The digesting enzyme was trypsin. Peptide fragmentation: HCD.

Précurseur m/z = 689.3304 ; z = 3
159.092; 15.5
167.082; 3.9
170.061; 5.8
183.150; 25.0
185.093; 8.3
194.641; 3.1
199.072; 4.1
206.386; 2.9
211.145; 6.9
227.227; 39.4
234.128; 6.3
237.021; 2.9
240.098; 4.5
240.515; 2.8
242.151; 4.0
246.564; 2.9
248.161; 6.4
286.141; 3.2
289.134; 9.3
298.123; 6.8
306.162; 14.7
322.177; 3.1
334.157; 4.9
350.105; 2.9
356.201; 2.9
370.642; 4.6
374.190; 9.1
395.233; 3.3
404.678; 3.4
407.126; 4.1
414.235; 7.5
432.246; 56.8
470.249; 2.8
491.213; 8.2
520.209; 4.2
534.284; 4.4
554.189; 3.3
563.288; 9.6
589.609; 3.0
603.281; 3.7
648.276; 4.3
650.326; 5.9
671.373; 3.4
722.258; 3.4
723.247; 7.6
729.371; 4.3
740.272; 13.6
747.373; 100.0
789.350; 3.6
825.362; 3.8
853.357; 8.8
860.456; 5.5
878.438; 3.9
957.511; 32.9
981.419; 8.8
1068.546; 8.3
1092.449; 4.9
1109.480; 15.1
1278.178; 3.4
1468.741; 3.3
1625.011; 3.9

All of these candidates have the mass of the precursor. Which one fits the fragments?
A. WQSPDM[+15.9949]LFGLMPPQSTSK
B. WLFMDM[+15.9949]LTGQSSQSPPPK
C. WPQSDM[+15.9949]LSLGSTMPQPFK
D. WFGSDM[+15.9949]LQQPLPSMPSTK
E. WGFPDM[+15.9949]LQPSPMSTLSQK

Option D: WFGSDM[+15.9949]LQQPLPSMPSTK. Matched fragment ions of the b and y series: 0 for A, 0 for B, 2 for C, 13 for D and 0 for E.

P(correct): 99%
Assigned peaks: 159.09 -> Imm-W, 167.08 -> internal PS-H2O, 183.15 -> internal PL-CO, 185.09 -> internal PS, 211.15 -> internal PL, 242.15 -> internal LQ, 248.16 -> y2, 286.14 -> internal PST, 306.16 -> a2, 334.16 -> b2, 350.11 -> internal SDM[+15.9949], 374.19 -> y7^2, 395.23 -> internal PLPS, 407.13 -> internal GSDM[+15.9949], 414.24 -> y4-H2O, 432.25 -> y4, 470.25 -> y9-H2O^2, 534.28 -> y10-H2O^2, 563.29 -> y5, 650.33 -> y6, 722.26 -> b6-H2O, 740.27 -> b6, 747.37 -> y7, 825.36 -> a7, 853.36 -> b7, 860.46 -> y8, 957.51 -> y9, 981.42 -> b8, 1068.55 -> y10-NH3, 1092.45 -> b9-NH3, 1109.48 -> b9